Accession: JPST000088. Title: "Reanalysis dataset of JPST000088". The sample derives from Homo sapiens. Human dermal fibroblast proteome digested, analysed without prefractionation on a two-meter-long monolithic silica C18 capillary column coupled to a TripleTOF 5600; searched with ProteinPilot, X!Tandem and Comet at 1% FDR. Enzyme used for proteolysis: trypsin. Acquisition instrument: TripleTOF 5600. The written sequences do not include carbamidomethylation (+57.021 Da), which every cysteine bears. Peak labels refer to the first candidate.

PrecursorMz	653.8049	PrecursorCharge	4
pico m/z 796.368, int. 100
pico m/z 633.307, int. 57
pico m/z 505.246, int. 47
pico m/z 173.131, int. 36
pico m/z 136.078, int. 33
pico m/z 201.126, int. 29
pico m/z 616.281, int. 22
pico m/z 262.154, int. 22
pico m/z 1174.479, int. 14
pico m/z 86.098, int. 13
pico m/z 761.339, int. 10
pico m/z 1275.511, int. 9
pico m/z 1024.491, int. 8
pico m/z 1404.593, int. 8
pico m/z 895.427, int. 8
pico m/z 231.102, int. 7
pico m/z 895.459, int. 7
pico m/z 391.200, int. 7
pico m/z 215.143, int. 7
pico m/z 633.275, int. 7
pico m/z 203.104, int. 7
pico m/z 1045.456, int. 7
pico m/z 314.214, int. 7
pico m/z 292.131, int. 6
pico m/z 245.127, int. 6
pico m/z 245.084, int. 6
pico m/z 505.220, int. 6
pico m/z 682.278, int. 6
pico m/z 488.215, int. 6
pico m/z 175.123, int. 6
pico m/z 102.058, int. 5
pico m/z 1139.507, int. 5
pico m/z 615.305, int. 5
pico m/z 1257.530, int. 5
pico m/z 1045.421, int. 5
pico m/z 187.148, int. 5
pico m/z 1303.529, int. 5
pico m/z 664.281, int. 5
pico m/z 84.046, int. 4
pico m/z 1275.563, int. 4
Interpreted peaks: 84.046 is E-18 immonium, 86.098 is L/I immonium, 136.078 is Y immonium, 173.131 is a2, 175.123 is y1, 187.148 is int. LT-28, 201.126 is b2, 203.104 is int. TE-28, 215.143 is int. LT, 231.102 is int. TE, 245.127 is y2-17, 262.154 is y2, 292.131 is int. YQ, 314.214 is b3, 391.200 is y3, 488.215 is y4-17, 505.246 is y4, 616.281 is y5-17, 633.307 is y5, 796.368 is y6, 895.427 is y7, 1024.491 is y8, 1139.507 is y9
Top candidate: SLLTEADAGHTEFTDEVYQNESR
P(correct): 0.90
Chemical formula: C110H166N30O44; Calculated mass: 2611.1674 Da; Precursor mass error: +8.8 ppm; Matched intensity: 80%; Backbone bonds with an ion: 11 of 22; Protein's organism: Homo sapiens; Residues whose order the peaks leave open: S1-L2, T4-T14